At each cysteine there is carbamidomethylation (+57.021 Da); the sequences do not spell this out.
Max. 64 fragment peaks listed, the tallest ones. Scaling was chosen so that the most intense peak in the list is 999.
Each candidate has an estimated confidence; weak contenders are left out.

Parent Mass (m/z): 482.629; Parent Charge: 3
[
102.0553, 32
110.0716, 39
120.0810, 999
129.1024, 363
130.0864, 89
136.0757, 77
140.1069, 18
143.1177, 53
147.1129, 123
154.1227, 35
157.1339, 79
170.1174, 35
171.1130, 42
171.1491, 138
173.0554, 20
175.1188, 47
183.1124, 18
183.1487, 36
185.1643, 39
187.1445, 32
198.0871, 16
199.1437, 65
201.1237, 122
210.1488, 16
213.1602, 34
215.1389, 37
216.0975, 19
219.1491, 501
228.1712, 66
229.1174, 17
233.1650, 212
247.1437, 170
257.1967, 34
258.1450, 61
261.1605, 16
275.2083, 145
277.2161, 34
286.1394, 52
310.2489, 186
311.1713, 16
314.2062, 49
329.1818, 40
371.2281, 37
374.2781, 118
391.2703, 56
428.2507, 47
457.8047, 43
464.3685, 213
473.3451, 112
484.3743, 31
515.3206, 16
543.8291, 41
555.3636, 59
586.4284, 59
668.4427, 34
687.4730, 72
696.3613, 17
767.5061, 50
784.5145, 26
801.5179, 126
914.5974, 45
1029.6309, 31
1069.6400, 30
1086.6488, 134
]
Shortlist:
1. VFIGN[Deamidated]LNTLVVKK (very high, 99%)
Modified residues: deamidation on N5
Calculated monoisotopic mass: 1444.8654 Da
Explained intensity: 77%
Cleavages seen: 11 of 12
Observed mass: 1444.865 Da
Interpreted peaks: F immonium at 120.0810 | y1-H2O at 129.1024 | y1-NH3 at 130.0864 | int IG-CO at 143.1177 | y1 at 147.1129 | int IG at 171.1130 | int VV-CO at 171.1491 | int GN[Deamidated] at 173.0554 | int LV-CO at 185.1643 | int TL-CO at 187.1445 | int NT-H2O at 198.0871 | int VV at 199.1437 | int N[Deamidated]L-CO at 201.1237 | int LV at 213.1602 | int TL at 215.1389 | int NT at 216.0975 | a2 at 219.1491 | int VK at 228.1712 | int N[Deamidated]L at 229.1174 | int FI-CO at 233.1650 | b2 at 247.1437 | y2-H2O at 257.1967 | int FI at 261.1605 | y2 at 275.2083 | int IGN[Deamidated] at 286.1394 | int LNT-H2O at 311.1713 | int TLV at 314.2062 | int LNT at 329.1818 | y3 at 374.2781 | int NTLV at 428.2507 | y8++ at 457.8047 | y4 at 473.3451 | y9++ at 515.3206 | y10++ at 543.8291 | y5 at 586.4284 | y6 at 687.4730 | y7 at 801.5179 | y8 at 914.5974 | y9 at 1029.6309 | y10 at 1086.6488

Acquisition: The biological source of the sample is Homo sapiens. Conditions of this sample: material: peripheral blood mononuclear cells; treatment: inflammatory stimulation plus dexamethasone; extract: nuclear proteins; method: Q Exactive LC-MS/MS. Cleavage enzyme: trypsin. Fragmentation by HCD.